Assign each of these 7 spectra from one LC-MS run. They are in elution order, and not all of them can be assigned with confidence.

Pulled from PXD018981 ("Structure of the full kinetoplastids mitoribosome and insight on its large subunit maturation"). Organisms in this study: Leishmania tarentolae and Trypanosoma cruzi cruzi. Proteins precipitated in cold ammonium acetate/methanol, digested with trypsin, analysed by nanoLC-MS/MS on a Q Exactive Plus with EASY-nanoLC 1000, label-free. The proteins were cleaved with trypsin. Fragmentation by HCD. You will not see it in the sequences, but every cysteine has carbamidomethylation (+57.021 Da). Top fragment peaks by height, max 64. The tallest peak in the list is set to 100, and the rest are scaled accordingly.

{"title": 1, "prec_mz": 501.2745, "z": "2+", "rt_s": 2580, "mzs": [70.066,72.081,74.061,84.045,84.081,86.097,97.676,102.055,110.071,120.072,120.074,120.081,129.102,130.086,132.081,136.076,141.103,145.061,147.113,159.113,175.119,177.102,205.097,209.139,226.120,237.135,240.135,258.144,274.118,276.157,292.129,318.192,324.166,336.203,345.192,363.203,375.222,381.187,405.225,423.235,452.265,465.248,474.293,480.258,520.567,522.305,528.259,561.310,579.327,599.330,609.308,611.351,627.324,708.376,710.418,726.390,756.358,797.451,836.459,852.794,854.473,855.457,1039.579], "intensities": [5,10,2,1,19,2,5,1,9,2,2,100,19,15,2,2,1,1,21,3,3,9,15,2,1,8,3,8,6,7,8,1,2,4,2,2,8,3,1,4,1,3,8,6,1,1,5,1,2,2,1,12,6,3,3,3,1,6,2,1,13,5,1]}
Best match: FGSVHVVEK (prob. 99%)
Chemical formula: C46H72N12O13; Species: Leishmania tarentolae
Peak assignments: y1+ at 147.113, y2+ at 276.157, y3+ at 375.222, y4+ at 474.293, y5+ at 611.351, y6+ at 710.418, y7+ at 797.451, y8+ at 854.473, b2+ at 205.097, b3+ at 292.129, b5+ at 528.259, b6+ at 627.324, b7+ at 726.390, y1-H2O+ at 129.102, y1-NH3+ at 130.086, y2-H2O+ at 258.144, y8-H2O+ at 836.459, b3-H2O+ at 274.118, b6-H2O+ at 609.308, b7-H2O+ at 708.376, a2+ at 177.102, a6+ at 599.330, internal GS at 145.061, internal VH-CO at 209.139, internal VH at 237.135, internal SVH at 324.166, internal VHV at 336.203, internal GSVH at 381.187, internal SVHV at 423.235, internal HVVE at 465.248, imm(V) at 72.081, imm(E-H2O) at 84.045, imm(K-NH3) at 84.081, imm(E) at 102.055, imm(H) at 110.071, imm(F) at 120.081

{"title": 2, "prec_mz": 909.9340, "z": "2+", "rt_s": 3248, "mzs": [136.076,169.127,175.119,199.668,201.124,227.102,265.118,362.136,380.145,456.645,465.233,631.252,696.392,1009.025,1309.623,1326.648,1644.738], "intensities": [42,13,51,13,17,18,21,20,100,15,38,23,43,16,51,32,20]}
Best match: YTDIPETSTDEVHRR (prob. 90%)
Chemical formula: C76H119N23O29; Species: Leishmania tarentolae
Peak assignments: y1+ at 175.119, y5+ at 696.392, y11+ at 1326.648, b2+ at 265.118, b3+ at 380.145, b14+ at 1644.738, y11-NH3+ at 1309.623, b3-H2O+ at 362.136, internal PE at 227.102, imm(Y) at 136.076

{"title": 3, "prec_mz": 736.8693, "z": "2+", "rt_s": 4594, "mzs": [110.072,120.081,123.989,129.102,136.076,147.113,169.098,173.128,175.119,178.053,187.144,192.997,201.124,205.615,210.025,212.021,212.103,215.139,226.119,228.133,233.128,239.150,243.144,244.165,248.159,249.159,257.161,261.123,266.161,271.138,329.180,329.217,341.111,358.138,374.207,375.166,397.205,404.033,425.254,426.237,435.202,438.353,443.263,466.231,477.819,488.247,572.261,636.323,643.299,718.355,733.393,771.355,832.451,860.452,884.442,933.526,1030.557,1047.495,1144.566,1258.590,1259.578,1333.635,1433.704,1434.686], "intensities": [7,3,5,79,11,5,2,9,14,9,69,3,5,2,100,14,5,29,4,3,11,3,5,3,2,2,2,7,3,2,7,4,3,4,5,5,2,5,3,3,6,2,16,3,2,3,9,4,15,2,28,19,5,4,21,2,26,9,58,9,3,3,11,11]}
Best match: TLNPYLQAHMER (prob. 99%)
Chemical formula: C64H101N19O19S; Species: Leishmania tarentolae
Peak assignments: y1+ at 175.119, y3+ at 435.202, y4+ at 572.261, y5+ at 643.299, y6+ at 771.355, y7+ at 884.442, y8+ at 1047.495, y9+ at 1144.566, y10+ at 1258.590, b2+ at 215.139, b3+ at 329.180, b4+ at 426.237, a2+ at 187.144, internal PYL at 374.207, internal NPY at 375.166, internal LNPY at 488.247, imm(H) at 110.072, imm(Y) at 136.076
Likely co-fragmented peptide: SIKNPTVPGLMSTK (2+), giving y1+ at 147.113, b2+ at 201.124, y2+ at 248.159, b3+ at 329.217, b4+ at 443.263, y4+ at 466.231, y7+ at 733.393, y10+ at 1030.557

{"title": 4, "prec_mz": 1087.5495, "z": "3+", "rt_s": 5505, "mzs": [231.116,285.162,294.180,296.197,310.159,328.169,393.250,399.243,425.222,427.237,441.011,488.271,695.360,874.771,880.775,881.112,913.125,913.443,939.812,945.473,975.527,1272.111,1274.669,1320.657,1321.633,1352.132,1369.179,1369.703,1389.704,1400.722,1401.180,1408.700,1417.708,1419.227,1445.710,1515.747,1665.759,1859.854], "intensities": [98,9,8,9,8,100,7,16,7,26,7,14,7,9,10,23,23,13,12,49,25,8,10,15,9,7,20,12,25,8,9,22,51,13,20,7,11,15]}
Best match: VMPVPPPPPATTASEQRDDLADNRGLSATTR (prob. 90%)
Chemical formula: C137H226N42O48S; Species: Leishmania tarentolae
Peak assignments: y9+ at 975.527, y9++ at 488.271, y12+ at 1274.669, y13+ at 1389.704, y13++ at 695.360, y24++ at 1272.111, y25++ at 1320.657, y26++ at 1369.179, y27++ at 1417.708, y29++ at 1515.747, b2+ at 231.116, b3+ at 328.169, b4+ at 427.237, y27-H2O++ at 1408.700, b3-H2O+ at 310.159, a4+ at 399.243, internal PVP at 294.180, internal MPVP at 425.222

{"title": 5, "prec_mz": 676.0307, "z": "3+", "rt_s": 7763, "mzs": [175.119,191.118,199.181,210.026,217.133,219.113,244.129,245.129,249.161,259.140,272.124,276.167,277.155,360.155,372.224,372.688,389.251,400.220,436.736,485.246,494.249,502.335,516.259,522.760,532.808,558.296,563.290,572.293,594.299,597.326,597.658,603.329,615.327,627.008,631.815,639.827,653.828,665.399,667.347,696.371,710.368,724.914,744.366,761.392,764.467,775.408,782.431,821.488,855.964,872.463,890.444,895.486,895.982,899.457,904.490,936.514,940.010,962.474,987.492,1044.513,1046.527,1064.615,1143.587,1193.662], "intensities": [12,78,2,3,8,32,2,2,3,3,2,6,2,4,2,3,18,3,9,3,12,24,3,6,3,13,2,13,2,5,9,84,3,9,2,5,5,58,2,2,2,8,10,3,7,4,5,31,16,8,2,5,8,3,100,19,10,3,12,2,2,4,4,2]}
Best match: FAPFDRVEKDGVYILTR (prob. 99%)
Chemical formula: C94H144N24O26; Species: Leishmania tarentolae
Peak assignments: y1+ at 175.119, y2+ at 276.167, y3+ at 389.251, y4+ at 502.335, y5+ at 665.399, y6+ at 764.467, y7+ at 821.488, y8+ at 936.514, y9+ at 1064.615, y9++ at 532.808, y10+ at 1193.662, y10++ at 597.326, y12++ at 724.914, y13++ at 782.431, y14++ at 855.964, y15++ at 904.490, y15+++ at 603.329, y16++ at 940.010, y16+++ at 627.008, b2+ at 219.113, b8+ at 962.474, b11++ at 631.815, y2-NH3+ at 259.140, y3-NH3+ at 372.224, y15-H2O++ at 895.486, y15-NH3++ at 895.982, b10-H2O++ at 594.299, a2+ at 191.118, internal PF-CO at 217.133, internal KD at 244.129, internal PF at 245.129, internal YI-CO at 249.161, internal DGV at 272.124, internal YI at 277.155, internal PFD at 360.155, internal KDGV at 400.220, internal PFDR at 516.259, internal PFDRV at 615.327, internal PFDRVE at 744.366

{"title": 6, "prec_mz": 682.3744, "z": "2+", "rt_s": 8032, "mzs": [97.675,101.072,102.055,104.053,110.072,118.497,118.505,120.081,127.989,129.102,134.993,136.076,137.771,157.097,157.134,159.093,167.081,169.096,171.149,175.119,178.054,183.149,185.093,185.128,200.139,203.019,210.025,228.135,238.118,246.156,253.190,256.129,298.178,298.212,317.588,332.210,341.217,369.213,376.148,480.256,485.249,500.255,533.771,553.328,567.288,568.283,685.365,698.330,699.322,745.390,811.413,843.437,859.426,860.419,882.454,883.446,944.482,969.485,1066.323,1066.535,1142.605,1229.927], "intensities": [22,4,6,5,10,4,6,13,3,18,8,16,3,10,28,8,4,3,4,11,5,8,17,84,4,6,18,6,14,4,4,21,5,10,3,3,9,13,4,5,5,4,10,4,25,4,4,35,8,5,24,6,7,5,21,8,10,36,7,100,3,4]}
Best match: LALPSALMSSFAR (prob. 99%)
Chemical formula: C61H102N16O17S; Species: Leishmania tarentolae
Peak assignments: y1+ at 175.119, y2+ at 246.156, y4+ at 480.256, y5+ at 567.288, y6+ at 698.330, y7+ at 811.413, y8+ at 882.454, y9+ at 969.485, y9++ at 485.249, y10+ at 1066.535, y10++ at 533.771, b2+ at 185.128, b3+ at 298.212, a2+ at 157.134, internal PS-CO at 157.097, internal PS-H2O at 167.081, internal PS at 185.093, internal PSA-H2O at 238.118, internal PSA at 256.129, internal LPS at 298.178, internal ALPS at 369.213, internal PSALM at 500.255, imm(M) at 104.053, imm(F) at 120.081

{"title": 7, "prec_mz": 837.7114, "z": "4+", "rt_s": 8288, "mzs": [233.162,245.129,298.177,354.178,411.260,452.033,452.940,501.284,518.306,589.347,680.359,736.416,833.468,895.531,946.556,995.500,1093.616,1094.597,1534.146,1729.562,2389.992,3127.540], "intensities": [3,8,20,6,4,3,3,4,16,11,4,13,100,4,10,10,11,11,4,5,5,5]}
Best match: TTLPLVTKENIWKEPQQTFFLPFAPFVR (prob. 60%); alternatively something else (prob. 40%)
Peak assignments: y4+ at 518.306, y5+ at 589.347, y6+ at 736.416, y7+ at 833.468, y8+ at 946.556, y9+ at 1093.616, y4-NH3+ at 501.284, b3-H2O+ at 298.177, internal PF at 245.129, internal PQQ at 354.178, internal PLVT at 411.260